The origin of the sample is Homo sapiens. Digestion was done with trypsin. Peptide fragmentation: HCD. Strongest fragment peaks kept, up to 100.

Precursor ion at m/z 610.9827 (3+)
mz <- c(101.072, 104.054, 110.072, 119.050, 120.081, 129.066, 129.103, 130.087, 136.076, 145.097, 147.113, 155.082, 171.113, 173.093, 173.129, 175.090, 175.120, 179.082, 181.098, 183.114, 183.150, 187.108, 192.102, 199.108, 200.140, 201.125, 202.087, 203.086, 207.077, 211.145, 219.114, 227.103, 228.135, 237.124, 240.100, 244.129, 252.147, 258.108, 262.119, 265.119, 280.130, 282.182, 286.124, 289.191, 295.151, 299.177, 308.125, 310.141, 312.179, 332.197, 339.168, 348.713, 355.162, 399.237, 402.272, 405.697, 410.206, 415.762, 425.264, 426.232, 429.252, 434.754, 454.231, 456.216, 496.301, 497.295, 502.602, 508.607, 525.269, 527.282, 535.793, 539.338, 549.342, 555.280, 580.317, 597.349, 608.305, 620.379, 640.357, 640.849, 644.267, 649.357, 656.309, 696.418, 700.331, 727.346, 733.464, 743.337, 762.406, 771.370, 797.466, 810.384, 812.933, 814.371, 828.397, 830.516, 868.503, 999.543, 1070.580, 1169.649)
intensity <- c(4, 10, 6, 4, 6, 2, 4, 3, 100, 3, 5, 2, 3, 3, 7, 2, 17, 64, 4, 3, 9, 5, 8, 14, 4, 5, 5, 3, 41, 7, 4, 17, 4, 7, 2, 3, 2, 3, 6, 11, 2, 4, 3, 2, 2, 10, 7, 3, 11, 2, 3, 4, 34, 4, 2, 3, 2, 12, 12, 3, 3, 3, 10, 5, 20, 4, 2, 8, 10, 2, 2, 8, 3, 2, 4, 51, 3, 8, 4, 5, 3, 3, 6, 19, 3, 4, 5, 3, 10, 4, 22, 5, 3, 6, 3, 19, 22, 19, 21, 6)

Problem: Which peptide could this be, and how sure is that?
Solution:
  (+43.01)-YTPEQVAMATVTALHR, probability 0.99

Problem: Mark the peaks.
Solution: 175.120 [y1]; 312.179 [y2]; 425.264 [y3]; 496.301 [y4]; 597.349 [y5]; 299.177 [y5++]; 696.418 [y6]; 348.713 [y6++]; 797.466 [y7]; 399.237 [y7++]; 868.503 [y8]; 434.754 [y8++]; 999.543 [y9]; 1070.580 [y10]; 535.793 [y10++]; 1169.649 [y11]; 649.357 [y12++]; 762.406 [y14++]; 508.607 [y14+++]; 812.933 [y15++]; 207.077 [b1]; 308.125 [b2]; 295.151 [y2-NH3]; 580.317 [y5-NH3]; 527.282 [y10-NH3++]; 640.357 [y12-H2O++]; 640.849 [y12-NH3++]; 644.267 [b5-H2O]; 743.337 [b6-H2O]; 814.371 [b7-H2O]; 179.082 [a1]; 280.130 [a2]; 145.097 [int(AT-CO)]; 155.082 [int(AT-H2O)]; 171.113 [int(VA)]; 173.093 [int(AT)]; 173.129 [int(TV-CO)]; 175.090 [int(AM-CO)]; 181.098 [int(TP-H2O)]; 183.114 [int(TV-H2O)]; 199.108 [int(TP)]; 200.140 [int(QV-CO)]; 201.125 [int(TV)]; 203.086 [int(AM)]; 227.103 [int(PE)]; 228.135 [int(QV)]; 240.100 [int(EQ-H2O)]; 258.108 [int(EQ)]; 355.162 [int(PEQ)]; 454.231 [int(PEQV)]; 525.269 [int(PEQVA)]; 656.309 [int(PEQVAM)]; 101.072 [imm. Q]; 104.054 [imm. M]; 110.072 [imm. H]; 136.076 [imm. Y]